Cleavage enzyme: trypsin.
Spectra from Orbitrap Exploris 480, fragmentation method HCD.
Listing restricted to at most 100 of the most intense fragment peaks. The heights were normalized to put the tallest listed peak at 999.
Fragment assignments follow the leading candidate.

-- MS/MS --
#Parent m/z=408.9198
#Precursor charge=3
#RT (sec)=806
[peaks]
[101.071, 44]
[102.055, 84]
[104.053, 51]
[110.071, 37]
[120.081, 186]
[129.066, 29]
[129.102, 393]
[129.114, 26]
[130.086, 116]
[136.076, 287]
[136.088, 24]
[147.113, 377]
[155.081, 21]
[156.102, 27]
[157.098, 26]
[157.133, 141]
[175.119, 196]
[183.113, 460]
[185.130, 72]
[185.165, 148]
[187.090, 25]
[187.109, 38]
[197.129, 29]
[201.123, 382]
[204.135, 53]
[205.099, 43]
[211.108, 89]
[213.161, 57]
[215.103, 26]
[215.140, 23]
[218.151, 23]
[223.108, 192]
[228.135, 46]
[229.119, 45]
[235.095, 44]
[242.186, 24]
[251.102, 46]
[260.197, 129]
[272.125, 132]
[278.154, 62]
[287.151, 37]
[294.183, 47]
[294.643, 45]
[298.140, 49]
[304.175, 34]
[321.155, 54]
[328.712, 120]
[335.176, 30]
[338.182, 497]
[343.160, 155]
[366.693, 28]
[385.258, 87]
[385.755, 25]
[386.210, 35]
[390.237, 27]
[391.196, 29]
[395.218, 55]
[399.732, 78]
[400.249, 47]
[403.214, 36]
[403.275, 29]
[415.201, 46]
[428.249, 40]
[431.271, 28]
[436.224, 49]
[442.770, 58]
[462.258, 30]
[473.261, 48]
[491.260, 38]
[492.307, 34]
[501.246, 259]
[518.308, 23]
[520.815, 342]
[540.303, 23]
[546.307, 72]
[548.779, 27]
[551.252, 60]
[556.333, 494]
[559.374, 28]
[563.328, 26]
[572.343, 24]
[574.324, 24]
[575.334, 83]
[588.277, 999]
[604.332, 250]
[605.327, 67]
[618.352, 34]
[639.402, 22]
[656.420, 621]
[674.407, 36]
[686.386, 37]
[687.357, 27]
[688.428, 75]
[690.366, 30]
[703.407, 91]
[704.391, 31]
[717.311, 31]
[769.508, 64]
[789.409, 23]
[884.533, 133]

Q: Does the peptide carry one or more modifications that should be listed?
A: Nope.

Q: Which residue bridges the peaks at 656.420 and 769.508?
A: The difference is 113.088, which corresponds to leucine or isoleucine (L/I), residue mass 113.084.

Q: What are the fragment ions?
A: 101.071 imm(Q), 129.114 imm(R), 157.133 a2, 175.119 y1, 185.130 b2, 228.135 internal-AGV, 272.125 internal-GVD, 328.712 y5(2+), 343.160 internal-AGVD, 385.258 y6(2+), 431.271 y3, 442.770 y7(2+), 492.307 y8(2+), 520.815 y9(2+), 556.333 y10(2+), 559.374 y4, 639.402 y5-17, 656.420 y5, 769.508 y6, 884.533 y7

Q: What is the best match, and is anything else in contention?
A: IAGVDIPKQKR (confident)

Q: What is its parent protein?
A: Small ribosomal subunit protein uS13 (rpsM, F0RF15, Cellulophaga lytica), residues 4 to 14.

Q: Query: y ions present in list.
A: y1, y3, y4, y5, y6, y7, y8, y9 and y10.